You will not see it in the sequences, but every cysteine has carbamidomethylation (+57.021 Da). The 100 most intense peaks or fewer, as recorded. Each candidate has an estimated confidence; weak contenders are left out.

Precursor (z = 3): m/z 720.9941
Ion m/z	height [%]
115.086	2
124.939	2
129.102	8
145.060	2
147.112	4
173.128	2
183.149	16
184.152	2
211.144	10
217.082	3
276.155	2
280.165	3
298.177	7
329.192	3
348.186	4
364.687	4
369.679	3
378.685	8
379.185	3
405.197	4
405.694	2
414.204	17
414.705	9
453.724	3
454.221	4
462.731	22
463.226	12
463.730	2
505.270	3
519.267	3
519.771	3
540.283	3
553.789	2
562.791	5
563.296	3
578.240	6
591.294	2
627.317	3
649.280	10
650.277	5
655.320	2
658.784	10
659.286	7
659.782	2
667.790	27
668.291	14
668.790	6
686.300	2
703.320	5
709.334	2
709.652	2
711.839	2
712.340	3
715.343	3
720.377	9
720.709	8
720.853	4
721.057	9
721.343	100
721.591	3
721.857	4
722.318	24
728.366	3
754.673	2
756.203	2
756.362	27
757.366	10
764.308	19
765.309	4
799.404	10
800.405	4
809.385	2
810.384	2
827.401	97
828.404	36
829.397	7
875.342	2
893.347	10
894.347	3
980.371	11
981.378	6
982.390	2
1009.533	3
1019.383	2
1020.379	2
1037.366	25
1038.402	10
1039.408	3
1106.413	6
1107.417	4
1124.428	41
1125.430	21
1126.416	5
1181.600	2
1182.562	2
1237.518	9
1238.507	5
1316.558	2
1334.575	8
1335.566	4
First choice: TARPNSEAPLSGSEDADDSNK
Chance of being right: 0.99
Molecular formula: C85H137N27O39; Calculated monoisotopic mass: 2159.9567 Da; Error: +1.7 ppm; Share of listed intensity explained: 68%; Bonds covered: 15 of 20; Organism: Mus musculus; Neutral mass: 2159.960 Da
Identified fragments:
129.102 → y1-H2O+
145.060 → internal SG
147.112 → y1+
183.149 → internal PL-CO
184.152 → internal PL-CO M+1
211.144 → internal PL
217.082 → internal SE
280.165 → internal PLS-H2O
298.177 → internal PLS
329.192 → b3+
348.186 → y3+
369.679 → b7-H2O++
378.685 → b7++
379.185 → b7++ M+1
405.197 → b8-H2O++
414.204 → b8++
414.705 → b8++ M+1
453.724 → b9-H2O++
454.221 → b9-NH3++
462.731 → b9++
519.267 → b10++
519.771 → b10++ M+1
540.283 → b5+
553.789 → b11-H2O++
562.791 → b11++
563.296 → b11++ M+1
578.240 → y5+
591.294 → b12++
627.317 → b6+
649.280 → y6+
658.784 → y13-H2O++
659.286 → y13-H2O++ M+1
659.782 → y13-H2O++ M+2
667.790 → y13++
668.291 → y13++ M+1
668.790 → y13++ M+2
703.320 → y14++
728.366 → a7+
756.362 → b7+
757.366 → b7+ M+1
764.308 → y7+
765.309 → y7+ M+1
799.404 → a8+
800.405 → a8+ M+1
809.385 → b8-H2O+
810.384 → b8-NH3+
827.401 → b8+
828.404 → b8+ M+1
875.342 → y8-H2O+
893.347 → y8+
894.347 → y8+ M+1
980.371 → y9+
981.378 → y9+ M+1
982.390 → y9+ M+2
1019.383 → y10-H2O+
1020.379 → y10-NH3+
1106.413 → y11-H2O+
1107.417 → y11-H2O+ M+1
1124.428 → y11+
1125.430 → y11+ M+1
1181.600 → b12+
1237.518 → y12+
1316.558 → y13-H2O+
1334.575 → y13+

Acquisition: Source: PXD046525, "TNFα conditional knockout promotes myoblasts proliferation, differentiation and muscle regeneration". The biological material was derived from Mus musculus. Conditions of this sample: material: primary myoblasts; genotype: floxed control (Tnf flox); time: 2 days differentiation; extract: cytoplasmic protein fraction. Protease: trypsin. The spectra come from Orbitrap Exploris 480, and fragmentation was by HCD.